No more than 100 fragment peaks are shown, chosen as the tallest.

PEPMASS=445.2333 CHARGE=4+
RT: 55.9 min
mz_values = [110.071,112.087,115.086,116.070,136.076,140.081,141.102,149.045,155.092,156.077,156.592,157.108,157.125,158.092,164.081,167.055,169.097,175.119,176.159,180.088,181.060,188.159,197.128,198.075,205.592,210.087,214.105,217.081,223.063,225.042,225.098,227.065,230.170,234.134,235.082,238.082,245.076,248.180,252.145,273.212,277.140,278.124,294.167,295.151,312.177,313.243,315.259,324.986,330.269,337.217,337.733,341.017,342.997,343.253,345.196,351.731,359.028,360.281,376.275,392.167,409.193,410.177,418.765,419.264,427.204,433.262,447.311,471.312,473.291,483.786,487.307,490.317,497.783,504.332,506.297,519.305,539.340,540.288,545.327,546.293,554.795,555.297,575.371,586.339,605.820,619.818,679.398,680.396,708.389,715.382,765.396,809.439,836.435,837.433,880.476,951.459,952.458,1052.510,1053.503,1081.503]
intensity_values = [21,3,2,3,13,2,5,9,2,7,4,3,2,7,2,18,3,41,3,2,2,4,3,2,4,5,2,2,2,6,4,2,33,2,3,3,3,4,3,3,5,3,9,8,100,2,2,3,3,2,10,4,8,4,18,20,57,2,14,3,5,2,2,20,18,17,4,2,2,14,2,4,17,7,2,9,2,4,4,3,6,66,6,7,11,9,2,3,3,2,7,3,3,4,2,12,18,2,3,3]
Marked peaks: immonium H = 110.071, immonium R-NH3 = 112.087, immonium Y = 136.076, y2++ = 156.592, y1-H2O = 157.108, y1-NH3 = 158.092, y1 = 175.119, y3-NH3++ = 205.592, y3++ = 214.105, internal ED-CO = 217.081, internal ED-H2O = 227.065, tag ion = 230.170, internal ED = 245.076, y2-H2O = 294.167, y2-NH3 = 295.151, y2 = 312.177, b1 = 345.196, b2++ = 351.731, y3-H2O = 409.193, y3-NH3 = 410.177, y3 = 427.204, b3++ = 433.262, b4++ = 497.783, y4 = 540.288, b5-H2O++ = 546.293, b5++ = 555.297, b6++ = 619.818, internal K[+229.1629]YED = 765.396
Peptide: [+229.1629]-N[+0.9840]K[+229.1629]YEDEIN[+0.9840]HR (99%)
Molecular formula: C71[13C]8H122N18[15N]2O26
Monoisotopic mass: 1776.9048 Da
Backbone bonds with an ion: 9 of 9
From protein: Keratin, type II cytoskeletal 7 (KRT7, P08729)
Position in protein: 178-187
Neutral mass: 1776.904 Da
Stretches of unproven order: none

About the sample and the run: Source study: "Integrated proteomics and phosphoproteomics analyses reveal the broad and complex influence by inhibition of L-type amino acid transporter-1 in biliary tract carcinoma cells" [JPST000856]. This one is from Homo sapiens. Recorded for this sample: strain: KKU-213; material: biliary tract cancer cells; extract: whole proteome. Protein digestion was performed with trypsin. The instrument used was Q Exactive.